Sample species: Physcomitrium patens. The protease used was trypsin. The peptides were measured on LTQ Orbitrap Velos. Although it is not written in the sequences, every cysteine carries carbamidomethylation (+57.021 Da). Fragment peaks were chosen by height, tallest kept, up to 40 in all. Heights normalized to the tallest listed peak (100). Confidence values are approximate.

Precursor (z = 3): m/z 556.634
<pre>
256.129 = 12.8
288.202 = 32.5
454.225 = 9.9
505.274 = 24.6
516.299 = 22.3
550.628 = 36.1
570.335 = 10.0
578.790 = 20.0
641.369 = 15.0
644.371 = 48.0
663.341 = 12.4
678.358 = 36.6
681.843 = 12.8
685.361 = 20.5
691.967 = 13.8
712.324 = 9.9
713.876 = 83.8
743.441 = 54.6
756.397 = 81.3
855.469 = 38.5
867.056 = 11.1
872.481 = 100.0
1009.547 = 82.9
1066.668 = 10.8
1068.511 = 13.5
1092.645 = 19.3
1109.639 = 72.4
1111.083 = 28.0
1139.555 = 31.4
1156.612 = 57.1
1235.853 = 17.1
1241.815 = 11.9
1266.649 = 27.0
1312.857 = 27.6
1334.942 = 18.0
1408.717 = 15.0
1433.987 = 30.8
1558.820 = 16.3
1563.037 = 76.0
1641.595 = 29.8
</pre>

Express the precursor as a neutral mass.
The neutral mass is 1666.880 Da, from (m/z − 1.00728) × 3.

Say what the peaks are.
288.20 y2 +LR
644.37 y5 +QLD
743.44 y6 +V
872.48 y7 +E
1009.55 y8 +H
505.27 y8++
1156.61 y9 +F
678.36 y11++ +AQ
713.88 y12++ +A
855.47 y7-NH3
1266.65 y10-H2O
1408.72 y12-H2O
454.23 b8-H2O++
681.84 b12-H2O++
550.63 parent-H2O+++

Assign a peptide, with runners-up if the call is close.
- QLAAQFHEVQLDLR - 99%

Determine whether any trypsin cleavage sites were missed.
Missed sites: 0.

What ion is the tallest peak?
m/z 872.481 is labelled y7, which refers to the last 7 residues (EVQLDLR), charge 1+.

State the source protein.
Eukaryotic translation initiation factor 3 subunit F (LOC112284285, A0A7I4FTY4), residues 155 to 168 (shared; other genes: 1).